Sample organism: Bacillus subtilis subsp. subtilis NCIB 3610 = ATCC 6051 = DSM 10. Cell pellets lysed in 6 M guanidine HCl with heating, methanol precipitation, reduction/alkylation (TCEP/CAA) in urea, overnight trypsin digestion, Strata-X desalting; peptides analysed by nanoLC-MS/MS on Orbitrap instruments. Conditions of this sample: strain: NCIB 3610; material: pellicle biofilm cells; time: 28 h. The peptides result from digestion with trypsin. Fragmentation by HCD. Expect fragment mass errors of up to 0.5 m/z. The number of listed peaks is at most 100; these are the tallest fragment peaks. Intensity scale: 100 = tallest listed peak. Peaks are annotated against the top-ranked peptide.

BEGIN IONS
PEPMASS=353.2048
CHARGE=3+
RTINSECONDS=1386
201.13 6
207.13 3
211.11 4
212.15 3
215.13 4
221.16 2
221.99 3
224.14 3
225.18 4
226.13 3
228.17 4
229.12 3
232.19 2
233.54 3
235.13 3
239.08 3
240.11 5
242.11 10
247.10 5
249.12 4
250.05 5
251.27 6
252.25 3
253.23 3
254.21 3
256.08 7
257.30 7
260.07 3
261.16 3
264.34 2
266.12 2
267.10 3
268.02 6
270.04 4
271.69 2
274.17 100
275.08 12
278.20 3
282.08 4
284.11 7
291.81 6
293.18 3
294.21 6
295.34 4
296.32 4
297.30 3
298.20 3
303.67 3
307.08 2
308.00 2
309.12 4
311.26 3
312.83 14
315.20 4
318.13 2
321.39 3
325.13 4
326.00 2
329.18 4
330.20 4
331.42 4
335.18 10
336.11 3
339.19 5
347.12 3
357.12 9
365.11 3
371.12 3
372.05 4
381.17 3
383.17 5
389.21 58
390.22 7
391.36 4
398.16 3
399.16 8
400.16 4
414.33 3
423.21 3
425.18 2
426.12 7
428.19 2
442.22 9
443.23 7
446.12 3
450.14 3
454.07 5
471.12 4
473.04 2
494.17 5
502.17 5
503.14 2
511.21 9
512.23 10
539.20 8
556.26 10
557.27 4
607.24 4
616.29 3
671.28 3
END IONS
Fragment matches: b(2) = 242.11 | y(2) = 274.17 | b(6)²⁺ = 335.18 | y(3) = 389.21 | y(3) isotope = 390.22 | b(4) or b(8)²⁺ = 442.22 | b(5) = 556.26 | b(5) isotope = 557.27 | y(5) = 616.29
Sequence: LKAENIDVR
P(correct): 0.99
PTMs: none
Intensity explained: 36%
Precursor neutral mass: 1056.593 Da
Order not fixed by the main ion series: L1-K2, A3-E4, V8-R9